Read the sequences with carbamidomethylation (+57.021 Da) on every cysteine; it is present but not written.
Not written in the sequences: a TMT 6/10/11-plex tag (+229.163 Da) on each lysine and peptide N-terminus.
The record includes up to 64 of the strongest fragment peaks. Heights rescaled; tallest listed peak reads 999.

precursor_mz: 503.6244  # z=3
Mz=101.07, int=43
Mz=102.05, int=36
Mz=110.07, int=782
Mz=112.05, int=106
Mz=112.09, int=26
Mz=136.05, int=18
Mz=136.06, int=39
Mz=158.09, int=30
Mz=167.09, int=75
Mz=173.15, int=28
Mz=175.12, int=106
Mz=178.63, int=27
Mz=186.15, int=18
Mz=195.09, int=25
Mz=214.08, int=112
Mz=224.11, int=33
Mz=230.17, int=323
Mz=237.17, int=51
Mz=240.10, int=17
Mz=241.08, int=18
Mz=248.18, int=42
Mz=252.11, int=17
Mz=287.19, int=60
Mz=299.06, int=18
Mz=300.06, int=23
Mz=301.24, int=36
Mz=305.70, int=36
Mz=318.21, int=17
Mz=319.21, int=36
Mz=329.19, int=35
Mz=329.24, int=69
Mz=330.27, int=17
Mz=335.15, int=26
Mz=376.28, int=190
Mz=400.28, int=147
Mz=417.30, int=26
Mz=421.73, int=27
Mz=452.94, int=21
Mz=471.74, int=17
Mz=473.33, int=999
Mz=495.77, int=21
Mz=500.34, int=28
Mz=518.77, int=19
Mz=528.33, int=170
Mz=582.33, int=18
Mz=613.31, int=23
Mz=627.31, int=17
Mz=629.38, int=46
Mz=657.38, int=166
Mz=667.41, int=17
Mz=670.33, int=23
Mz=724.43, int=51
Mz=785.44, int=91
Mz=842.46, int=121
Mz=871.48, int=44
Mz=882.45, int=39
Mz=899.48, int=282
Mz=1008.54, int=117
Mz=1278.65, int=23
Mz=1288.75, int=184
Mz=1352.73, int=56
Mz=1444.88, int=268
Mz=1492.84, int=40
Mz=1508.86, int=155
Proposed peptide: VAQEQGGHPK (99%)
PTMs: only the fixed ones | Formula: C60[13C]8H111N17[15N]2O19 | Theoretical neutral mass: 1507.8513 Da | Precursor mass error: +0.1 ppm | Cleavages seen: 9 of 9 | Species: Homo sapiens | Observed mass: 1507.851 Da
Assigned peaks:
473.33 y2
110.07 immonium H
230.17 intact tag
899.48 b7
376.28 y1
528.33 b3
657.38 b4
1508.86 precursor
400.28 b2
842.46 b6
785.44 b5
167.09 GH-28 internal
329.24 b1
237.17 y2^2+
724.43 y5
629.38 a4
871.48 a7
101.07 immonium Q
882.45 b7-17
301.24 a1
305.70 y3^2+
102.05 immonium E
500.34 a3
195.09 GH internal
518.77 b8^2+
252.11 GGH internal
667.41 y4

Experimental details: Taxonomy: Homo sapiens. Recorded for this sample: material: esophageal biopsy; multiplexed: Barrett's esophagus, paired adjacent normal and non-Barrett's control biopsies. The enzyme used for digestion was trypsin. The peptides were measured on Q Exactive HF-X. Processing: isotope clusters collapsed and converted to charge 1; other peaks left as measured.